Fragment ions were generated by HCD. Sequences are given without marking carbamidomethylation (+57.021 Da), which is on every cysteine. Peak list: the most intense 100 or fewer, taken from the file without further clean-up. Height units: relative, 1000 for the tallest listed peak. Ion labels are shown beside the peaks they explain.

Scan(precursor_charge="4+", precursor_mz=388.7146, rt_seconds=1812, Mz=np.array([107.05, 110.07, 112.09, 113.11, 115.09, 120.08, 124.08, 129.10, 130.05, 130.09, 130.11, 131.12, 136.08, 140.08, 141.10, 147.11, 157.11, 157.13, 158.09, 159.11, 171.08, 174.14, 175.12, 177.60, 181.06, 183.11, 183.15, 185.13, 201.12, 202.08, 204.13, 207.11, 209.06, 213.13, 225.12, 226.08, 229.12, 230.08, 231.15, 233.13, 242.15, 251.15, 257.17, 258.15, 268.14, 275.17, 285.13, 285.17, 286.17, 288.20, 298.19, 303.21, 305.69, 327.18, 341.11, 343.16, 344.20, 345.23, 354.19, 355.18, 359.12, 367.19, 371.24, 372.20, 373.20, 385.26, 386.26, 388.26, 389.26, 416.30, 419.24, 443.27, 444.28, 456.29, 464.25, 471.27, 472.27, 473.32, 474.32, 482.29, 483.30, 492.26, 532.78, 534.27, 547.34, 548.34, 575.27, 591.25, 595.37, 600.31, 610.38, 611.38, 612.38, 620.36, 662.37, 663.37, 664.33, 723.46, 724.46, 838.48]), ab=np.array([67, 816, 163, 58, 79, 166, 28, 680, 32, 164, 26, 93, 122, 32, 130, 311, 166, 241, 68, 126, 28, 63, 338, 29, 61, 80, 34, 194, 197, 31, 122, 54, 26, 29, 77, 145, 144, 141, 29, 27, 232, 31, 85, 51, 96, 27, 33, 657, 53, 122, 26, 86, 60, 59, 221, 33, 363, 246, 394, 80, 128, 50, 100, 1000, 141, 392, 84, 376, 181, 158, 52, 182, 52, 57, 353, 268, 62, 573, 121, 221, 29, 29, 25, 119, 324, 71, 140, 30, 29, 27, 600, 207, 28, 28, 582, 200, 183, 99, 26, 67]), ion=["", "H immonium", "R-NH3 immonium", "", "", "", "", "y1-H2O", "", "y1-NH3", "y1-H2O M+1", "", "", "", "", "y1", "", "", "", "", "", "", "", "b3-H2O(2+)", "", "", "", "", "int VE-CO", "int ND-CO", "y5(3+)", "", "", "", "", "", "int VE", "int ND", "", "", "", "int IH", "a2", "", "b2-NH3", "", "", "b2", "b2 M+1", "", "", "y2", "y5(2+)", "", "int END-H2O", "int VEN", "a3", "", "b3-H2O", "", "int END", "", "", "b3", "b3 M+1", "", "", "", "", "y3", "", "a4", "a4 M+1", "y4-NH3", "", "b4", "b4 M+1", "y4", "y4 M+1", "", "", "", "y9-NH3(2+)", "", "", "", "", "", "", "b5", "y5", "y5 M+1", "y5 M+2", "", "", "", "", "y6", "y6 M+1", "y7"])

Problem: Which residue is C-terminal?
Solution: Lysine, K.

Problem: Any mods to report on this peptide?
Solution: No modifications to list.

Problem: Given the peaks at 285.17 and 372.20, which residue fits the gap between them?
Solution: The distance between the peaks is 87.03, which fits the residue mass of serine (S), 87.03.

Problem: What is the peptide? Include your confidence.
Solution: RQSVENDIHGLRK
Certainty: 99%
Close rivals: n/a